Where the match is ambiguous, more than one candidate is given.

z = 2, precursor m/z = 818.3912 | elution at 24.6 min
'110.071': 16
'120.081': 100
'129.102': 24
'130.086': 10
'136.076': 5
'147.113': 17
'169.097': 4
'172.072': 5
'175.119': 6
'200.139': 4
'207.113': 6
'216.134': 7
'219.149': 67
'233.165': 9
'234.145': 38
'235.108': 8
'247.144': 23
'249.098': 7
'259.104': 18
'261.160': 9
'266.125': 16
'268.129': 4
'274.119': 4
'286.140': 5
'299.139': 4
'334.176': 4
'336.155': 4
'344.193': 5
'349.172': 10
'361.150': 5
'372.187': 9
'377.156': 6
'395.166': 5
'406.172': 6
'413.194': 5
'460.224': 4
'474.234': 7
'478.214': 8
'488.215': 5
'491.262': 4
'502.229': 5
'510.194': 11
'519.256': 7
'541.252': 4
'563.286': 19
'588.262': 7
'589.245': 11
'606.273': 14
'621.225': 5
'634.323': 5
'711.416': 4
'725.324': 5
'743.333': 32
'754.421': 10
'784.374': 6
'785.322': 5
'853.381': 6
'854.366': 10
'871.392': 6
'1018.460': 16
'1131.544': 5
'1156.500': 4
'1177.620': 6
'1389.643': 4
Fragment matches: y1 = 147.113, y2 = 234.145, y3 = 349.172, y4 = 478.214, y5 = 606.273, y6 = 743.333, y7 = 871.392, y8 = 1018.460, y9 = 1131.544, y12 = 1389.643, b2 = 247.144, b3 = 334.176, y1-H2O = 129.102, y1-NH3 = 130.086, y2-H2O = 216.134, y5-H2O = 588.262, y5-NH3 = 589.245, y6-H2O = 725.324, y7-H2O = 853.381, y7-NH3 = 854.366, b5-NH3 = 488.215, a2 = 219.149, int. GN = 172.072, int. FS-CO = 207.113, int. LF-CO = 233.165, int. FS = 235.108, int. SGN = 259.104, int. LF = 261.160, int. QH = 266.125, int. SGNL = 372.187, int. HQE-H2O = 377.156, int. HQE = 395.166, int. FSGN = 406.172, int. FQH = 413.194, int. HQED = 510.194, int. FQHQ = 541.252, immonium H = 110.071, immonium F = 120.081
Best hit: VFSGNLFQHQEDSK
Assignment confidence: high, 99%
PTMs: none | Precursor error: -0.6 ppm | Share of listed intensity explained: 79% | Protein's organism: Homo sapiens

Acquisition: Sample origin: Homo sapiens. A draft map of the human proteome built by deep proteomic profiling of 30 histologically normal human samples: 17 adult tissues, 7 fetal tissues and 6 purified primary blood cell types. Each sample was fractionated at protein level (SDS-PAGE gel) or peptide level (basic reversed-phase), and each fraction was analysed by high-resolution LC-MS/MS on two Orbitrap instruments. Conditions of this sample: clinical group: histologically normal; time: adult; material: monocytes; extract: basic reversed-phase peptide fractionation; method: basic reversed-phase fractionation, LTQ Orbitrap Velos; fraction: 18. Fragment ions were generated by HCD.